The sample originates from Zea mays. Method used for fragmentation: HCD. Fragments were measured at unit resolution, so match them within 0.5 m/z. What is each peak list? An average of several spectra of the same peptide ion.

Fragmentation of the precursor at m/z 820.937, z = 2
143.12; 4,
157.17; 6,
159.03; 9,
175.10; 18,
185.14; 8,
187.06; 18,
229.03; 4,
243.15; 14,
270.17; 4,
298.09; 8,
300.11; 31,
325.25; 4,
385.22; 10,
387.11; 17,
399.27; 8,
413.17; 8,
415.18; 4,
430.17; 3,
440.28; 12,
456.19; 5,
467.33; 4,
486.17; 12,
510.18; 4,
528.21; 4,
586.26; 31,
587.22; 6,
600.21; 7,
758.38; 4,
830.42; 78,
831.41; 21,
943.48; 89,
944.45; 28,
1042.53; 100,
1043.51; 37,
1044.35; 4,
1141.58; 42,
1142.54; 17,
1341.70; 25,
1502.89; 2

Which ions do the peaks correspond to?
- y1, 175.10
- y5, 586.26
- y7, 830.42
- y8, 943.48
- y9, 1042.53
- y10, 1141.58
- y12, 1341.70
- b2, 187.06
- b3, 300.11
- y1-H2O, 157.17
- y2-NH3, 229.03
- y3-H2O, 325.25
- y4-NH3, 440.28
- a2, 159.03
- y5 13C, 587.22
- y7 13C, 831.41
- y8 13C, 944.45
- y9 13C, 1043.51
- y10 13C, 1142.54

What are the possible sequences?
DAIEAVVLMIENPAR 0.99

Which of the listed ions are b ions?
b2 and b3.

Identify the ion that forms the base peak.
m/z 1042.53 is labelled y9, which refers to the last 9 residues (VLMIENPAR), charge 1+.

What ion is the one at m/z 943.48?
At m/z 943.48 the ion is y8, which denotes the last 8 residues (LMIENPAR), charge 1+.

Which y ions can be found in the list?
y1, y5, y7, y8, y9, y10 and y12.